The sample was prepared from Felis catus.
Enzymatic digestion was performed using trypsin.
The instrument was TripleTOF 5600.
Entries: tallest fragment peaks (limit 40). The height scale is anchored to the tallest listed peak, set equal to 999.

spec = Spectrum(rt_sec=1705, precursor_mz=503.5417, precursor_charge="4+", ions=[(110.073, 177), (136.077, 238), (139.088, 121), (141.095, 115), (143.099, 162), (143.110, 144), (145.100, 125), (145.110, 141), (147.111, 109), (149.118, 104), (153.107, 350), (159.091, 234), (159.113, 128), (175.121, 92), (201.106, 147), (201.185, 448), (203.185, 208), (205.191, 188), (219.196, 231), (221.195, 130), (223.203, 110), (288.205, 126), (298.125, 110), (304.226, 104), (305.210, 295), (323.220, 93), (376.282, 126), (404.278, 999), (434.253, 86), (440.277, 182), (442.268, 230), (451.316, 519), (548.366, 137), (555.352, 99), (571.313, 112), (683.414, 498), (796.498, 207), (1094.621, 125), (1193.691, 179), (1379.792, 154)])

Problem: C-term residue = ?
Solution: Lysine, K.

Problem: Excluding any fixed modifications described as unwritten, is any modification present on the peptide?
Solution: Modified: yes (an iTRAQ 8-plex tag on the N-terminus and an iTRAQ 8-plex tag on K12).

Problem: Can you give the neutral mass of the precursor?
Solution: 2010.138 Da. Working: subtract the proton mass 1.00728 from the m/z, then multiply by 4.

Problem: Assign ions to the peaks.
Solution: 451.316 = y1, 548.366 = y2, 1094.621 = y6, 1193.691 = y7, 1379.792 = y9, 404.278 = b1, 376.282 = a1, 305.210 = cleaved tag

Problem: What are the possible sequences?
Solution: (+304.21)-VPMSVVNFERPK(+304.21)
Certainty: 0.99